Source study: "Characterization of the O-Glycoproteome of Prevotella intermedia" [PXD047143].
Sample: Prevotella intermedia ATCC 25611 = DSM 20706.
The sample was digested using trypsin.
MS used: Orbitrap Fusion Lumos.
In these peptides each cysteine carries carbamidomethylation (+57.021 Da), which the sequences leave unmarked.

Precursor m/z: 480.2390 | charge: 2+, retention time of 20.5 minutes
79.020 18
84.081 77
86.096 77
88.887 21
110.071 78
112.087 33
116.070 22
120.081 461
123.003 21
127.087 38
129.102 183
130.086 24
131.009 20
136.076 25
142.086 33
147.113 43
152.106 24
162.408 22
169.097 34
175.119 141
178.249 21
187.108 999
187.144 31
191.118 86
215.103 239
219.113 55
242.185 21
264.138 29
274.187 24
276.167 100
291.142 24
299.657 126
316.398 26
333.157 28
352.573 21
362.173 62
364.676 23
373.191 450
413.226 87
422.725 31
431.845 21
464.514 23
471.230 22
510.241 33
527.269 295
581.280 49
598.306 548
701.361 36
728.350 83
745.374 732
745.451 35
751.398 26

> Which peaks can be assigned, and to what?
175.119	y1
276.167	y2
413.226	y3
527.269	y4
264.138	y4++
598.306	y5
299.657	y5++
745.374	y6
373.191	y6++
422.725	y7++
215.103	b2
362.173	b3
510.241	y4-NH3
581.280	y5-NH3
291.142	y5-NH3++
728.350	y6-NH3
364.676	y6-NH3++
187.108	a2
471.230	p-H2O++
191.118	internal FA-CO
219.113	internal FA
333.157	internal FAN
110.071	immonium H
112.087	immonium R-NH3
120.081	immonium F

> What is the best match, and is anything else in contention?
DVFANHTR
How sure: secure, 99%

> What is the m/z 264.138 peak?
m/z 264.138, ion y4++, the last 4 residues (NHTR), charge 2+.